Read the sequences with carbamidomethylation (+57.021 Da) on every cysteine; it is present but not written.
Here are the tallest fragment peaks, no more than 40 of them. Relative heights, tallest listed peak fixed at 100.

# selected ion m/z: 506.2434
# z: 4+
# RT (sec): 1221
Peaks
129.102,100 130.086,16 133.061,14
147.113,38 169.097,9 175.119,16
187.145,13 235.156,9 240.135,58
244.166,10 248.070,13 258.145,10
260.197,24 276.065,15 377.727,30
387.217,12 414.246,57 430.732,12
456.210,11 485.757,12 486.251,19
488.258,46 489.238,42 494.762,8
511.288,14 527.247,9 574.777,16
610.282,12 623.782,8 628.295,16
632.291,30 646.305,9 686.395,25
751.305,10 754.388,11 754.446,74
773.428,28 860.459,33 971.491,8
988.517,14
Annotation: 175.119 is y(1); 414.246 is y(4); 686.395 is y(7); 773.428 is y(8); 387.217 is y(8)++; 860.459 is y(9); 430.732 is y(9)++; 988.517 is y(10); 494.762 is y(10)++; 574.777 is y(11)++; 632.291 is y(12)++; 258.145 is b(2); 646.305 is b(6); 971.491 is y(10)-NH3; 485.757 is y(10)-H2O++; 486.251 is y(10)-NH3++; 623.782 is y(12)-NH3++; 240.135 is b(2)-H2O; 456.210 is b(4)-H2O; 527.247 is b(5)-H2O; 628.295 is b(6)-H2O; 169.097 is internal-PA; 248.070 is internal-N(deam)C-CO; 276.065 is internal-N(deam)C
Top hit: EKDTATLN(deam)CQSSGSKPAAR
Estimated probability: 0.99
Calculated mass: 2020.9484 Da
Matched intensity: 49%
From protein: Cell adhesion molecule 3 (CADM3, Q8N126)
Position in protein: 144-162
Organism: Homo sapiens
Precursor neutral mass: 2020.944 Da

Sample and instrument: The sample was taken from Homo sapiens. Sample details: clinical group: histologically normal; time: adult; material: frontal cortex; extract: basic reversed-phase peptide fractionation; method: basic reversed-phase fractionation, LTQ Orbitrap Elite; fraction: 10. Protein digestion was performed with trypsin. These are HCD spectra.